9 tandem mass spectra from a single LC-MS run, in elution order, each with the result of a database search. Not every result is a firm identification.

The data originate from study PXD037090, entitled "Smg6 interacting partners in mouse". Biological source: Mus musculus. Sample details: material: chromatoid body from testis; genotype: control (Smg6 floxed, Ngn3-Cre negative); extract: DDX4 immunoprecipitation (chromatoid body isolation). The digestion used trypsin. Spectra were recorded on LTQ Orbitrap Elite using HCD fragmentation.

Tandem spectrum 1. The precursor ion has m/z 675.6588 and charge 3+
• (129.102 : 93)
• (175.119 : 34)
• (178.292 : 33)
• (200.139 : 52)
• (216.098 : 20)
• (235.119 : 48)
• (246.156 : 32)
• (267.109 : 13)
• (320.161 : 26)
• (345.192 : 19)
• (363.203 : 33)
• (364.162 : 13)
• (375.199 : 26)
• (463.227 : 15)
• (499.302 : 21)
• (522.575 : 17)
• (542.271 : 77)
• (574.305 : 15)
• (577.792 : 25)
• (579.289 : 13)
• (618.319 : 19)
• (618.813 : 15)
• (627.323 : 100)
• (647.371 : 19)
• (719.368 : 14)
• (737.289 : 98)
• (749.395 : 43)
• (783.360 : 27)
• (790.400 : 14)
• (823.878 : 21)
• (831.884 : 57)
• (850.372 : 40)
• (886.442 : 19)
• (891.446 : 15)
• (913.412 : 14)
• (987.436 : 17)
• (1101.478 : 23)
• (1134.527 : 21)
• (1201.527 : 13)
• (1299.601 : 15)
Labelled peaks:
* 175.119 = y1+ +R
* 246.156 = y2+ +A
* 375.199 = y3+ +E
* 737.289 = y6+ +SC(+57.02)D
* 850.372 = y7+ +L
* 987.436 = y8+ +H
* 1101.478 = y9+ +N
* 1299.601 = y11+ +VV
* 783.360 = y13++ +HE
* 831.884 = y14++ +P
* 913.412 = y15++ +Y
* 200.139 = b2+ +AK
* 363.203 = b3+ +Y
* 345.192 = b3-H2O+
* 235.119 = int. PH
* 267.109 = int. HE
* 364.162 = int. PHE
* 463.227 = int. PHEV
Sequences that fit: {"AKYPHEVVNHLSC(+57.02)DEAR": "99%"}
Intensity explained: 47%

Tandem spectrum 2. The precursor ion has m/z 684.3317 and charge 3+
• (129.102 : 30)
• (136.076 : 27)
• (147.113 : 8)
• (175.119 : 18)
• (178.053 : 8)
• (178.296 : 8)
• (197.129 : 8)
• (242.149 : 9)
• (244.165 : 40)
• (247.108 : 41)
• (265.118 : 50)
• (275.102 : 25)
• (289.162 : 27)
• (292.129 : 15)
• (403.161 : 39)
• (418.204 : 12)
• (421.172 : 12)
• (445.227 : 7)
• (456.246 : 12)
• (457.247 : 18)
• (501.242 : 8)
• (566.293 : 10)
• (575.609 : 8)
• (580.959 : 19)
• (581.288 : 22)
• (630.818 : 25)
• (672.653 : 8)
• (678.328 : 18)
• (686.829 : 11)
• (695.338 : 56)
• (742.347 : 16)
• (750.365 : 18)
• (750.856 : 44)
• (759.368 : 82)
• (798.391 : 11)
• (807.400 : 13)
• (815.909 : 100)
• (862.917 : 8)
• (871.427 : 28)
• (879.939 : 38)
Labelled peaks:
* 175.119 = y1+ +R
* 289.162 = y2+ +N
* 418.204 = y3+ +E
* 445.227 = y7++
* 566.293 = y9++ +NK
* 630.818 = y10++ +E
* 695.338 = y11++ +E
* 759.368 = y12++ +Q
* 815.909 = y13++ +L
* 879.939 = y14++ +Q
* 421.172 = b3+ +EYQ
* 686.829 = y11-NH3++
* 750.365 = y12-H2O++
* 750.856 = y12-NH3++
* 807.400 = y13-NH3++
* 275.102 = b2-H2O+
* 403.161 = b3-H2O+
* 265.118 = a2+
* 678.328 = precursor-H2O+++
* 242.149 = int. QL
* 292.129 = int. YQ
* 136.076 = imm Y
Sequences that fit: {"EYQLQEENKSLRDENR": "99%"}
Intensity explained: 68%

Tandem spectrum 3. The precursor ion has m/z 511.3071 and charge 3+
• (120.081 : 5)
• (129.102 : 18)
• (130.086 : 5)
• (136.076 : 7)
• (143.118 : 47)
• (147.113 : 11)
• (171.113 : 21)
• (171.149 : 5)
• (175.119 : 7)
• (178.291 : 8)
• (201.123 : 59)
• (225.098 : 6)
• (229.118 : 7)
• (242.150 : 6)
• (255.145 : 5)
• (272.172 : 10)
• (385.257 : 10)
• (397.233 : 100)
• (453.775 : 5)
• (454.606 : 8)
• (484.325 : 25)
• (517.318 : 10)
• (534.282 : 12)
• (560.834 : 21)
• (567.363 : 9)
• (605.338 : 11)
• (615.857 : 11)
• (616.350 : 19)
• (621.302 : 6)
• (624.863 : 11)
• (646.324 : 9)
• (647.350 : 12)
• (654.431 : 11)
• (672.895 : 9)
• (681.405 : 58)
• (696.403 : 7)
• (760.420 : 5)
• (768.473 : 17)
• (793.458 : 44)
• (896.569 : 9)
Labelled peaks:
* 175.119 = y1+ +R
* 272.172 = y2+ +P
* 385.257 = y3+ +L
* 484.325 = y4+ +V
* 654.431 = y6+ +GI
* 768.473 = y7+ +N
* 896.569 = y8+ +K
* 517.318 = y9++ +H
* 560.834 = y10++ +S
* 624.863 = y11++ +Q
* 681.405 = y12++ +L
* 454.606 = y12+++
* 171.113 = b2+ +AV
* 255.145 = y2-NH3+
* 615.857 = y11-H2O++
* 616.350 = y11-NH3++
* 672.895 = y12-NH3++
* 143.118 = a2+
* 225.098 = int. SH
* 242.150 = int. LQ
Sequences that fit: {"AVLQSHKNGIVLPR": "99%"}
Intensity explained: 48%

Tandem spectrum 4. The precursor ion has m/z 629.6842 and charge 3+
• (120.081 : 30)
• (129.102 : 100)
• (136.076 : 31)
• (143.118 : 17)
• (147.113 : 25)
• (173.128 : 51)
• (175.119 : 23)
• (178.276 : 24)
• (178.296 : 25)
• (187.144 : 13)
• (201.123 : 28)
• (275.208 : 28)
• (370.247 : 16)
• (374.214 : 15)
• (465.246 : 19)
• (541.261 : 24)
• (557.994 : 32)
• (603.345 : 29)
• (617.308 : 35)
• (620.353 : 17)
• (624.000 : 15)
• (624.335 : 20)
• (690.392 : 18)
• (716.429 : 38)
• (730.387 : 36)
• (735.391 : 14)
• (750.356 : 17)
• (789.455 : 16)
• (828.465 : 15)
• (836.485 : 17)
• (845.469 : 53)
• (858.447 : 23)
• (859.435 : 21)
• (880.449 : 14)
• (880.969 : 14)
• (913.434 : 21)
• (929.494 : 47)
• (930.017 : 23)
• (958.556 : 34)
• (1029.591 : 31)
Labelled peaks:
* 147.113 = y1+ +K
* 275.208 = y2+ +K
* 603.345 = y5+ +NVD
* 716.429 = y6+ +L
* 845.469 = y7+ +E
* 958.556 = y8+ +L
* 1029.591 = y9+ +A
* 370.247 = b3+ +KLQ
* 617.308 = b5+ +SC(+57.02)
* 730.387 = b6+ +L
* 858.447 = b7+ +Q
* 929.494 = b8+ +A
* 465.246 = b8++
* 129.102 = y1-H2O+
* 624.000 = precursor-NH3+++
* 624.335 = precursor-NH3+++ 13C
Sequences that fit: {"KLQSC(+57.02)LQALELNVDKK": "99%"}
Intensity explained: 51%

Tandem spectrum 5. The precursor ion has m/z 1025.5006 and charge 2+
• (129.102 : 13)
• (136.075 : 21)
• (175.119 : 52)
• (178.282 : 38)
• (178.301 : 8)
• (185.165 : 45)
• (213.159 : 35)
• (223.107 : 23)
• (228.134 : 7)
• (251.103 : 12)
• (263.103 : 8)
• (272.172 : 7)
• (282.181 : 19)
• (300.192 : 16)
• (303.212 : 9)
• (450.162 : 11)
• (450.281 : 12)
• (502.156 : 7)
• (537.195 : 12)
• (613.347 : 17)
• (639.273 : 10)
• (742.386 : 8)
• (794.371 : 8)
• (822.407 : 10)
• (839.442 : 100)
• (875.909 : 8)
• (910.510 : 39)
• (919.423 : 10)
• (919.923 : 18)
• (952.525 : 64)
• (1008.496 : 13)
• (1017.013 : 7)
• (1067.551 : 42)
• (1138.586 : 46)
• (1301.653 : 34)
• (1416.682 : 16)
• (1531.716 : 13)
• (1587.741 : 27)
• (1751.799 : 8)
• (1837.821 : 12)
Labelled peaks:
* 175.119 = y1+ +R
* 303.212 = y2+ +K
* 450.281 = y3+ +F
* 613.347 = y4+ +Y
* 742.386 = y5+ +E
* 839.442 = y6+ +P
* 952.525 = y7+ +L
* 1067.551 = y8+ +D
* 1138.586 = y9+ +A
* 1301.653 = y10+ +Y
* 1416.682 = y11+ +D
* 1587.741 = y13+ +GN
* 794.371 = y13++
* 875.909 = y14++ +Y
* 1837.821 = y15+ +S
* 919.423 = y15++
* 213.159 = b2+ +VI
* 300.192 = b3+ +S
* 822.407 = y6-NH3+
* 282.181 = b3-H2O+
* 185.165 = a2+
* 223.107 = int. SY-CO
* 251.103 = int. SY
* 450.162 = int. YGND
* 136.075 = imm Y
* 919.923 = y15++ 13C
Sequences that fit: {"VISYGNDYADLPEYFKR": "99%"}
Intensity explained: 78%

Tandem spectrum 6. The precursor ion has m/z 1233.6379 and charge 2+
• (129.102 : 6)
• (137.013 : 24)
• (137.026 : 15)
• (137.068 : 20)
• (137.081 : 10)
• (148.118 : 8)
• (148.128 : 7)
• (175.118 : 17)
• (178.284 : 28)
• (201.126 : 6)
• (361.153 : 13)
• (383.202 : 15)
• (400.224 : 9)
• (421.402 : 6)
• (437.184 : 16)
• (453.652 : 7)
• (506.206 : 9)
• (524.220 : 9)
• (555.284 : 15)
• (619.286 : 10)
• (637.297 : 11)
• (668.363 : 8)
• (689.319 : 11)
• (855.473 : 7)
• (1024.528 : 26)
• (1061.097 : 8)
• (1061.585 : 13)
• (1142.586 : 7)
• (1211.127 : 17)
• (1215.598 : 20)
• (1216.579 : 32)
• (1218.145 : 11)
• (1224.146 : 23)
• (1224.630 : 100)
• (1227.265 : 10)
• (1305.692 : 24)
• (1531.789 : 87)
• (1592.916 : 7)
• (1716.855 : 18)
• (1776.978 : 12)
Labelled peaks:
* 175.118 = y1+ +R
* 555.284 = y5+
* 668.363 = y6+ +L
* 1024.528 = y10+
* 1305.692 = y13+ +PLA
* 1531.789 = y15+ +PE
* 1716.855 = y17+ +GQ
* 201.126 = b2+ +SI
* 361.153 = b3+ +C(+57.02)
* 524.220 = b4+ +Y
* 637.297 = b5+ +L
* 506.206 = b4-H2O+
* 619.286 = b5-H2O+
* 1224.630 = precursor-H2O++
* 437.184 = int. IC(+57.02)Y
Sequences that fit: {"SIC(+57.02)YLLGQPEPLAPGTTLPAPDR": "90%"}
Intensity explained: 53%

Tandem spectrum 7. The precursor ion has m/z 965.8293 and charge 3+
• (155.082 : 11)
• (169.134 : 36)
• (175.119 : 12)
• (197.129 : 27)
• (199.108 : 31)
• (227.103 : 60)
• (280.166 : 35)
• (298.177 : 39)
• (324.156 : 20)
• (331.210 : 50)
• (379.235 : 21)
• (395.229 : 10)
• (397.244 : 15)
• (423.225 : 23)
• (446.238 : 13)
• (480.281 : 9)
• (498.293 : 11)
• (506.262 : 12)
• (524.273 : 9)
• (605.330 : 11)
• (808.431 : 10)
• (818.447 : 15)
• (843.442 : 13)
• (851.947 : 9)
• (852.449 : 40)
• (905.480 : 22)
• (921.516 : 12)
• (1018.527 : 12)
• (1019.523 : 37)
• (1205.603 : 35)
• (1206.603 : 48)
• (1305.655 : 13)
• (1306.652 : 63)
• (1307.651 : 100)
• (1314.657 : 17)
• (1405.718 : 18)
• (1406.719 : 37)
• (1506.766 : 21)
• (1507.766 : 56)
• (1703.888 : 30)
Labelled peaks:
* 175.119 = y1+ +R
* 808.431 = y8+
* 921.516 = y9+ +L
* 1314.657 = y25++
* 155.082 = b2+ +GP
* 1305.655 = y25-H2O++
Sequences that fit: {"GPLPLSSQHRGDTDQASNILASFGLSAR": "60%", "other": "40%"}

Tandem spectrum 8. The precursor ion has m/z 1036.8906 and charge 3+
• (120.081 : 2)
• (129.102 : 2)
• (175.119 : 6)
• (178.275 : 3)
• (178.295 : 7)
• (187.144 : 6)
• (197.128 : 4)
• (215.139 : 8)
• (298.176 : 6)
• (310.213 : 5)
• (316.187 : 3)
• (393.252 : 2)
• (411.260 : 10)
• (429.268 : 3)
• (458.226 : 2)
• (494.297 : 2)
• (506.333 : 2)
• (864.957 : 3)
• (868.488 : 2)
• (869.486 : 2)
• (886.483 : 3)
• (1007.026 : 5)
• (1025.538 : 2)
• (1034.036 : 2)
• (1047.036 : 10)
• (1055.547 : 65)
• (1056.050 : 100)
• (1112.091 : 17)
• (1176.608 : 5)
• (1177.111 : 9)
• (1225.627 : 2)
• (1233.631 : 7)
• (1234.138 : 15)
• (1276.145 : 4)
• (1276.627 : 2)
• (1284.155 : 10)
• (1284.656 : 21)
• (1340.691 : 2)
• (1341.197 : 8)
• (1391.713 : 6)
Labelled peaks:
* 175.119 = y1+ +R
* 1007.026 = y16++
* 1055.547 = y17++ +P
* 1112.091 = y18++ +L
* 1176.608 = y19++ +E
* 1233.631 = y20++ +N
* 1284.155 = y21++ +T
* 1340.691 = y22++ +L
* 215.139 = b2+ +IT
* 429.268 = b4+ +IT
* 886.483 = b8+
* 1047.036 = y17-NH3++
* 197.128 = b2-H2O+
* 310.213 = b3-H2O+
* 411.260 = b4-H2O+
* 868.488 = b8-H2O+
* 187.144 = a2+
* 298.176 = int. TIT-H2O
* 316.187 = int. TIT
* 458.226 = int. LTNE
* 120.081 = imm F
* 869.486 = b8-H2O+ 13C
* 1056.050 = y17++ 13C
* 1177.111 = y19++ 13C
* 1234.138 = y20++ 13C
* 1284.656 = y21++ 13C
Sequences that fit: {"ITITLTNELPPTSPTC(+57.02)LQFYNIIFRR": "90%"}
Intensity explained: 87%

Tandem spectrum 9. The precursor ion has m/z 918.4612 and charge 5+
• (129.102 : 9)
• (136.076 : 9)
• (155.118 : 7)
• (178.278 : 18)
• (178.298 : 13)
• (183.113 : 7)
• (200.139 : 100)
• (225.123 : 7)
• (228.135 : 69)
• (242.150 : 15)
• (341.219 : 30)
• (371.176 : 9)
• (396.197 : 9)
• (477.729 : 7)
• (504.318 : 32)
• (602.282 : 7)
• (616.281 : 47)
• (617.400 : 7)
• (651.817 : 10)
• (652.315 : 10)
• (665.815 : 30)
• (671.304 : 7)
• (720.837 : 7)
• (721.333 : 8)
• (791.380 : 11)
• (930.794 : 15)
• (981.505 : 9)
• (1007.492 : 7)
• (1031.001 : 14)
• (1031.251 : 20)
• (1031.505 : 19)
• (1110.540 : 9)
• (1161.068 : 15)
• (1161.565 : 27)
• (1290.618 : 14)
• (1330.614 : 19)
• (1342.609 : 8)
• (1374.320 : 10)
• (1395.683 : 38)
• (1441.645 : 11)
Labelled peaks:
* 504.318 = y4+
* 617.400 = y5+ +L
* 981.505 = y16++
* 1110.540 = y18++ +EE
* 1161.068 = y19++ +T
* 1290.618 = y21++ +C(+57.02)V
* 1395.683 = y23++ +PL
* 930.794 = y23+++
* 228.135 = b2+ +NI
* 341.219 = b3+ +I
* 129.102 = y1-H2O+
* 200.139 = a2+
* 242.150 = int. IQ
* 371.176 = int. PLC(+57.02)
* 136.076 = imm Y
* 1161.565 = y19++ 13C
Sequences that fit: {"NIIQPPSC(+57.02)VLHYYNVPLC(+57.02)VTEETFTKLC(+57.02)NDHEVLPFIK": "60%", "other": "40%"}